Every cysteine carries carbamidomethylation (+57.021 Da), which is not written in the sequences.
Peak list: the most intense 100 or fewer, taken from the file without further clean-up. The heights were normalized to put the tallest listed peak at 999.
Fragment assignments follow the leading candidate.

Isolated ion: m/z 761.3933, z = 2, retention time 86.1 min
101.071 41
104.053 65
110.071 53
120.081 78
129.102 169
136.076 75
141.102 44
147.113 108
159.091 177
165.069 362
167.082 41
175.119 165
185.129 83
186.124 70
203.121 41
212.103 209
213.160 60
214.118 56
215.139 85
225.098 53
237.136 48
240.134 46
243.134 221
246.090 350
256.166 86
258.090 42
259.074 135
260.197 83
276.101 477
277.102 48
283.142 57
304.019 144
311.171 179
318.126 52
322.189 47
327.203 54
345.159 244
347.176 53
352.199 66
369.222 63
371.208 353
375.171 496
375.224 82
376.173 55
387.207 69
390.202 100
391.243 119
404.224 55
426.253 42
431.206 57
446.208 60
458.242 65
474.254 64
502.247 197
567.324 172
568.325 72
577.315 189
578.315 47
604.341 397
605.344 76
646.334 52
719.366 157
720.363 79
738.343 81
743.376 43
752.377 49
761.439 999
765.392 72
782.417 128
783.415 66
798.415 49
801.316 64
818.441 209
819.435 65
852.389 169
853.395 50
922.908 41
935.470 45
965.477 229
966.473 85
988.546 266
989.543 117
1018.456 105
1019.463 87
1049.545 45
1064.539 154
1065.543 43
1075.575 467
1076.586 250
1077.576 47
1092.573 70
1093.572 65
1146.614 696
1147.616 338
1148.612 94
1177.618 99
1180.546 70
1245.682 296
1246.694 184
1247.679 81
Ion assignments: y1 147.11, y2 260.20, y7 738.34, y8 852.39, y9 965.48, y10 1064.54, y11 1177.62, b2 246.09, b3 345.16, b4 458.24, y1-H2O 129.10, precursor-H2O 2+ 752.38, M immonium 104.05, y8 iso1 853.40, y9 iso1 966.47, y10 iso1 1065.54
Interpretation: MNVLVINCGSSSLK (confident, 98%)
Modified residues: only the fixed ones
Chemical formula: C63H112N18O21S2
Calculated mass: 1520.7691 Da
Mass error: +1.9 ppm
Cleavages seen: 8 of 13
Protein's organism: Helicobacter cinaedi
Probably mixed in: M(ox)QVASGLVDSLTQR (2+), giving y1 175.12, b2 276.10, b3 375.17, y3 404.22, b4 446.21, y5 604.34, y6 719.37, y7 818.44, y9 988.55, y10 1075.58, y11 1146.61, y12 1245.68

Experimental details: Sample from Helicobacter cinaedi CCUG 18818 = ATCC BAA-847. Conditions of this sample: strain: ATCC BAA-847. The proteins underwent trypsin digestion. Recorded on Q Exactive HF.